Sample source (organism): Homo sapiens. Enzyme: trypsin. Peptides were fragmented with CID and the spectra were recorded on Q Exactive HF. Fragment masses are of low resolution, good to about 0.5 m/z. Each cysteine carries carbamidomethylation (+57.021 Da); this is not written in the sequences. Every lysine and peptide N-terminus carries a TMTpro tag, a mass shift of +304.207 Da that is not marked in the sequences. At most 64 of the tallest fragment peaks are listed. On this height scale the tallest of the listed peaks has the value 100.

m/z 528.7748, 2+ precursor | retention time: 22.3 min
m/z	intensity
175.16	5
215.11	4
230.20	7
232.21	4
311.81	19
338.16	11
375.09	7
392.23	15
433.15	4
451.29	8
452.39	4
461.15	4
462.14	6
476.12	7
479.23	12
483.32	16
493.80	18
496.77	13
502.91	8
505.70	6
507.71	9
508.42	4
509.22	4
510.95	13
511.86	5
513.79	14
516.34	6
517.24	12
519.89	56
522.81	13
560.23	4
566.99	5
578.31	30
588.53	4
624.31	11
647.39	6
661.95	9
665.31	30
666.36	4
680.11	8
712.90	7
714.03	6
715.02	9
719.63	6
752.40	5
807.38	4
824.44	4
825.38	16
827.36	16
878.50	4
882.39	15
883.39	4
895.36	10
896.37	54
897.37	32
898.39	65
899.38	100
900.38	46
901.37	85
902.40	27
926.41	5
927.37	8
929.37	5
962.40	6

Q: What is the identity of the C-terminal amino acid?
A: R, that is, arginine.

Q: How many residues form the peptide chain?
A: 7 residues in total.

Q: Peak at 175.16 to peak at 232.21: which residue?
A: Gap: 57.05 | Match: glycine (G) | Residue mass: 57.02

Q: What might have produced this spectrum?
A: SSVSCGR - firm, 99%

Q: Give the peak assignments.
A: 175.16 y_1 | 232.21 y_2 | 665.31 y_6 | 825.38 b_5 | 882.39 b_6 | 215.11 y_2-17 | 375.09 y_3-17 | 462.14 y_4-17 | 647.39 b_4-18 | 807.38 b_5-18 | 451.29 a_2 | 392.23 b_1 or y_3 | 479.23 y_4 or b_2 | 578.31 b_3 or y_5 | 519.89 p-18(2+) | 666.36 y_6 isotope | 883.39 b_6 isotope

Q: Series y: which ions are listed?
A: y1, y2 and y6.

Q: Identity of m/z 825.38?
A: Peak at m/z 825.38, assigned b_5: the first 5 residues (SSVSC), charge 1+.